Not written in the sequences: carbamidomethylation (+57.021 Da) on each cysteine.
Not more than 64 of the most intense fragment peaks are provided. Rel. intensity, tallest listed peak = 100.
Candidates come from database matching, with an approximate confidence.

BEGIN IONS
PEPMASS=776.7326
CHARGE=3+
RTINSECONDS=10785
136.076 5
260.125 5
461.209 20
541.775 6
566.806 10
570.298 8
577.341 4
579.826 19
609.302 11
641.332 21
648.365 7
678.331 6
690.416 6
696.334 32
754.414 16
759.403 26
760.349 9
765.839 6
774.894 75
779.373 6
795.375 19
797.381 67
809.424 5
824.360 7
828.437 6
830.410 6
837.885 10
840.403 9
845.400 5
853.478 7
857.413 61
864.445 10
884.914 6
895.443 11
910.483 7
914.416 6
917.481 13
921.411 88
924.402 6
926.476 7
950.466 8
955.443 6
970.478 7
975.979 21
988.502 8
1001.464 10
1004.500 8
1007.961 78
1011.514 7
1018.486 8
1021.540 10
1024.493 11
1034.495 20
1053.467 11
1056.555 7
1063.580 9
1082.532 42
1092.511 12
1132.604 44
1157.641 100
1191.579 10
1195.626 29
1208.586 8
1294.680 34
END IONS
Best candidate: KPADLEEIDALVIPGGESTAM(ox)R
Conf.: 0.90
Formula: C99H166N26O36S; Precursor mass error: +3.5 ppm; Explained intensity: 28%; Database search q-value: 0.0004; From protein: glutaminase (BN1205_088480, B9QPK8); Protein positions: 41-62; Organism: Toxoplasma gondii; Precursor neutral mass: 2327.176 Da
Matched peaks:
- 260.125: int STA
- 461.209: y9++
- 541.775: b10++
- 824.360: y8+
- 857.413: y9-CH4SO+
- 921.411: y9+
- 950.466: y18-NH3++
- 1011.514: b9+
- 1034.495: y10+
- 1082.532: b10+
- 1195.626: b11+
- 1294.680: b12+

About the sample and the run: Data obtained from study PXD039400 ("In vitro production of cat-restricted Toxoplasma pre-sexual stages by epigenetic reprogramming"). The study's record names Homo sapiens and Toxoplasma gondii RH. Sample details: strain: RH AP2XII-1 mAID / AP2XI-2 mAID; material: infected human foreskin fibroblast cells; genotype: AP2XII-1 and AP2XI-2 conditional double knockdown (auxin-inducible degron); treatment: indole-3-acetic acid (AP2 depletion); time: 48 h; medium: DMEM with 10% fetal bovine serum. The enzyme used for digestion was trypsin. MS/MS acquired on Q Exactive HF.